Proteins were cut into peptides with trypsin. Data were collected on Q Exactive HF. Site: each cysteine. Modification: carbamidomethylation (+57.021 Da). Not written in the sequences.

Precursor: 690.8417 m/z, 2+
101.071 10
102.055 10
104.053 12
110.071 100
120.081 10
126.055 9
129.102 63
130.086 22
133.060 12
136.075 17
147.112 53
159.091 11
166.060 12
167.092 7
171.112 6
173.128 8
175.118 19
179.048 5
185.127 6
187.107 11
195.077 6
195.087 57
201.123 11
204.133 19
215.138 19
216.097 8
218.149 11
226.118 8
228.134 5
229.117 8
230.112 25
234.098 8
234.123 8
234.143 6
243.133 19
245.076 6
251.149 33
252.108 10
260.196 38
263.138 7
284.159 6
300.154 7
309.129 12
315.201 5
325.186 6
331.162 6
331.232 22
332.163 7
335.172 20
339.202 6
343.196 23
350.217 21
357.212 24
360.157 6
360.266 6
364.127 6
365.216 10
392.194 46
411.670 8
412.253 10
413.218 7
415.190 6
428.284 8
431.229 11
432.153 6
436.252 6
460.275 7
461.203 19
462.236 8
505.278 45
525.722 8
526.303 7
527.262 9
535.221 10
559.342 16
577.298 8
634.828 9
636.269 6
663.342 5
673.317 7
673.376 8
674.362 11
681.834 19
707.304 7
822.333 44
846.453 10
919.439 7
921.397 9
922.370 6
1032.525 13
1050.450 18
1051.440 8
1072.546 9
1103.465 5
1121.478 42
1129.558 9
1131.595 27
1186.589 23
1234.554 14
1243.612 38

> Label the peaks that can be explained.
147.112 (y1 +K) | 260.196 (y2 +L) | 331.232 (y3 +A) | 460.275 (y4 +E) | 559.342 (y5 +V) | 674.362 (y6 +D) | 846.453 (y8 +TA) | 1072.546 (y10 +PE) | 1129.558 (y11 +G) | 1186.589 (y12 +G) | 1243.612 (y13 +G) | 195.087 (b2 +HG) | 252.108 (b3 +G) | 309.129 (b4 +G) | 535.221 (b6 +PE) | 636.269 (b7 +T) | 707.304 (b8 +A) | 822.333 (b9 +D) | 411.670 (b9^2) | 921.397 (b10 +V) | 461.203 (b10^2) | 1050.450 (b11 +E) | 525.722 (b11^2) | 1121.478 (b12 +A) | 1234.554 (b13 +L) | 129.102 (y1-H2O) | 130.086 (y1-NH3) | 234.098 (b3-H2O) | 1103.465 (b12-H2O) | 167.092 (a2) | 681.834 (precursor-H2O^2) | 185.127 (internal AL) | 201.123 (internal VE-CO) | 229.117 (internal VE) | 300.154 (internal VEA) | 102.055 (immonium E) | 110.071 (immonium H)

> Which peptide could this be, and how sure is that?
HGGGPETADVEALK
Assignment confidence: 99%

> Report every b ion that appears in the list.
b2, b3, b4, b6, b7, b8, b9, b10, b11, b12 and b13.